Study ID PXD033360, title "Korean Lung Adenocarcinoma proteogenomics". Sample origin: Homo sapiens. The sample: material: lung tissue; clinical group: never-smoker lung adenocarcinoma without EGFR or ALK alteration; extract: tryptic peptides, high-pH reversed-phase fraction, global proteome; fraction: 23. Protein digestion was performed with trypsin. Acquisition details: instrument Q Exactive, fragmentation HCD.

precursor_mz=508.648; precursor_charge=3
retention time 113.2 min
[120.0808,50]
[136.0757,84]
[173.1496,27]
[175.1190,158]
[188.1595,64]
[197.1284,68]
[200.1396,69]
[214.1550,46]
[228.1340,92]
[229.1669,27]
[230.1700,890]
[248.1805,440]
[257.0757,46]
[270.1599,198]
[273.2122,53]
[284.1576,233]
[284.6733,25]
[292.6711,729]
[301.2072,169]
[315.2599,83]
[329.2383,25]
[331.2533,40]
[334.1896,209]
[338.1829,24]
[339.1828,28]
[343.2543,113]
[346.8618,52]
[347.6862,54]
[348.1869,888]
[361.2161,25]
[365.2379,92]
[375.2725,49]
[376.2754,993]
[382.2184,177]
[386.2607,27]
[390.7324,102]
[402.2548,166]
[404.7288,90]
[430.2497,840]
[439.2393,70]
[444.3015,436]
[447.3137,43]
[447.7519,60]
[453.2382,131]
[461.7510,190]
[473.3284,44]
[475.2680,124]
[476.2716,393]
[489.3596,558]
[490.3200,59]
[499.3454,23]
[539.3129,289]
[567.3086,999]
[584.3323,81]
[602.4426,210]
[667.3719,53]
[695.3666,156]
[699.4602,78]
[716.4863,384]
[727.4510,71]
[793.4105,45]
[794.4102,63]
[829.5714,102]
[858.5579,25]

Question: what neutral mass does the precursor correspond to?
In daltons, 1522.922, from (m/z − 1.00728) × 3.

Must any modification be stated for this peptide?
Yep: a TMT 6/10/11-plex tag on the N-terminus and a TMT 6/10/11-plex tag on K9.

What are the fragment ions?
376.2754: y1 +K[+229.1629]
489.3596: y2 +I
602.4426: y3 +L
716.4863: y4 +N
829.5714: y5 +I
301.2072: b1 +[+229.1629]-A
430.2497: b2 +E
567.3086: b3 +H
284.1576: b3²⁺
695.3666: b4 +Q
348.1869: b4²⁺
404.7288: b5²⁺ +I
461.7510: b6²⁺ +N
699.4602: y4-NH3
339.1828: b4-H2O²⁺
453.2382: b6-NH3²⁺
273.2122: a1
402.2548: a2
539.3129: a3
667.3719: a4
200.1396: int IN-CO
228.1340: int IN
230.1700: whole tag

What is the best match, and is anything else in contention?
[+229.1629]-AEHQINLIK[+229.1629]
Probability correct: 99%

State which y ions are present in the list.
y1, y2, y3, y4 and y5.

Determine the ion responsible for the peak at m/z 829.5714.
The peak at m/z 829.5714 belongs to y5, i.e. the last 5 residues (INLIK), charge 1+.

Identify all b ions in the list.
b1, b2, b3, b4, b5 and b6.

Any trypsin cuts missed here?
No missed cleavages.